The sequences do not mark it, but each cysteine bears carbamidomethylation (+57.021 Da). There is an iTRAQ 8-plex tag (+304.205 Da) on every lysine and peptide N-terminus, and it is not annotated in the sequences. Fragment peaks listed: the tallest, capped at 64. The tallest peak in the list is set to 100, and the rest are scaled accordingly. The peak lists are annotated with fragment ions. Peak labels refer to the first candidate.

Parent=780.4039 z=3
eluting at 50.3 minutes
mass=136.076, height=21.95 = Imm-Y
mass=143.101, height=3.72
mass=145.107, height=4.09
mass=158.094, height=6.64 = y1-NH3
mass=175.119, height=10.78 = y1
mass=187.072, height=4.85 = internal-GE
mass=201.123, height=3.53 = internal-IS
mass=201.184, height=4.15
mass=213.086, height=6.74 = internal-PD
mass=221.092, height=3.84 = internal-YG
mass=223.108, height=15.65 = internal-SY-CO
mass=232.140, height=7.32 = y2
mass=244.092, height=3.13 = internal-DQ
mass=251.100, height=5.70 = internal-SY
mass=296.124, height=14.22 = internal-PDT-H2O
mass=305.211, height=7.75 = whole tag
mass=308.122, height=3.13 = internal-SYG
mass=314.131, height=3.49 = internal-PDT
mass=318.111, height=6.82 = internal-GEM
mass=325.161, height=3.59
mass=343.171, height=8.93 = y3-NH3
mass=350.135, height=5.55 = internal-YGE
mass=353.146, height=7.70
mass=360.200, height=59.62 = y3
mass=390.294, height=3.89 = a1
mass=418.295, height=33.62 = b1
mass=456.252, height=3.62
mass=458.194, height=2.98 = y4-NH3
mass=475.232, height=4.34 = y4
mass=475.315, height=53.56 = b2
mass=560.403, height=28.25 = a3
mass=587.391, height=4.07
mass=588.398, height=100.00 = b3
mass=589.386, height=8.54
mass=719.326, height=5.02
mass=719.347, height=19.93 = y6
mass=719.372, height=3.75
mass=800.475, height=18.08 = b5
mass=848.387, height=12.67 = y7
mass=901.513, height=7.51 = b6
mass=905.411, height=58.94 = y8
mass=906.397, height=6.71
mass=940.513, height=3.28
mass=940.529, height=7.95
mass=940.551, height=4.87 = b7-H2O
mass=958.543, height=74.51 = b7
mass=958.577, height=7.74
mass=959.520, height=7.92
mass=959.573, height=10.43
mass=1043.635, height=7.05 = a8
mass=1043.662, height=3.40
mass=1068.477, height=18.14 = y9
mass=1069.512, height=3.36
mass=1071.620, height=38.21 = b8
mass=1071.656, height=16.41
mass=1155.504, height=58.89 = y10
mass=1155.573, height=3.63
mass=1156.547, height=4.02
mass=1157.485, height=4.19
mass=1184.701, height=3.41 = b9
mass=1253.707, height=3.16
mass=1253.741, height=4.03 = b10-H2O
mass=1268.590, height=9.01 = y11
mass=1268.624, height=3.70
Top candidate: LGLPDTGLISYGEMLDQGR
Confidence: 99%
Mods: only the fixed ones
Formula: C95[13C]7H167N26[15N]O33S
Theoretical neutral mass: 2338.2146 Da
Bonds covered: 16 of 18
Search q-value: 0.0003
Protein match: Uncharacterized protein (Ahy_A04g017068, A0A445D9V5)
Position in protein: 135-153
Taxon: Arachis hypogaea
Neutral mass: 2338.190 Da
Residues whose order the peaks leave open: P4-D5, M14-L15

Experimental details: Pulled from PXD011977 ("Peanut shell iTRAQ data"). Source organism: Arachis hypogaea. Digestion was done with trypsin. What were the spectra measured on? TripleTOF 5600.